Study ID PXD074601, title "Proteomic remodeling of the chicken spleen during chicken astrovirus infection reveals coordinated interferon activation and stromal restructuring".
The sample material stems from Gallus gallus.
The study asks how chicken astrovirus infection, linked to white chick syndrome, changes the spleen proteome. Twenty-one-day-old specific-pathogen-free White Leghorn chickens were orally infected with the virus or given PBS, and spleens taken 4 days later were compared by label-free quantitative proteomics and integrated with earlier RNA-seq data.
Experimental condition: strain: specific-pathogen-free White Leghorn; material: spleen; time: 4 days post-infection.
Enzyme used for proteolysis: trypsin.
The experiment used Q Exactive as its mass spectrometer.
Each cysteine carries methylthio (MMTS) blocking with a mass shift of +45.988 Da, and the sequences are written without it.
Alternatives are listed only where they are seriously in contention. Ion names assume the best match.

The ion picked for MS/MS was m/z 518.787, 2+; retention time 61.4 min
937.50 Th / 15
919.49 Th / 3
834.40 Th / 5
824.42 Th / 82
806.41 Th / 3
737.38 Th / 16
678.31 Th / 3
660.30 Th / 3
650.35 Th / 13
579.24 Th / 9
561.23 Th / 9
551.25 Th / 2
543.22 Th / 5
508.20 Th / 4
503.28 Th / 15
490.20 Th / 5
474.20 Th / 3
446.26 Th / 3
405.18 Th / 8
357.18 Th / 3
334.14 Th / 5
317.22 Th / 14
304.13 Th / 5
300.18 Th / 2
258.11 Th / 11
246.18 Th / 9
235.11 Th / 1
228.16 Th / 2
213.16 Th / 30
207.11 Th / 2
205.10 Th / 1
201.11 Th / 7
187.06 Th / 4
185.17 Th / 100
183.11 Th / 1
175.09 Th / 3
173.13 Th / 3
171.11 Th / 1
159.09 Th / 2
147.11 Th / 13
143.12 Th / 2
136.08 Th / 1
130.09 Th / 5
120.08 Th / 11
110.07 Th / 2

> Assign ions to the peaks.
y2 +VK 246.18, y3 +A 317.22, y5 +GE 503.28, y6 +F 650.35, y7 +S 737.38, y8 +S 824.42, y9 +L 937.50, b2 +VL 213.16, y1-NH3 130.09, y8-H2O 806.41, y9-H2O 919.49, a2 185.17, internal AV-CO 143.12, internal AV 171.11, internal FG 205.10, internal SF-CO 207.11, internal SF 235.11, internal FGE 334.14, internal GEAV 357.18, internal FGEA 405.18, imm(F) 120.08

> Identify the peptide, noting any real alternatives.
VLSSFGEAVK (99%)

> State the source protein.
Hemoglobin subunit rho (P02127), residues 68 to 77 (shared; other genes: 4).

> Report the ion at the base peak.
The ion at m/z 185.17 is a2, corresponding to the first 2 residues (VL), charge 1+, minus CO.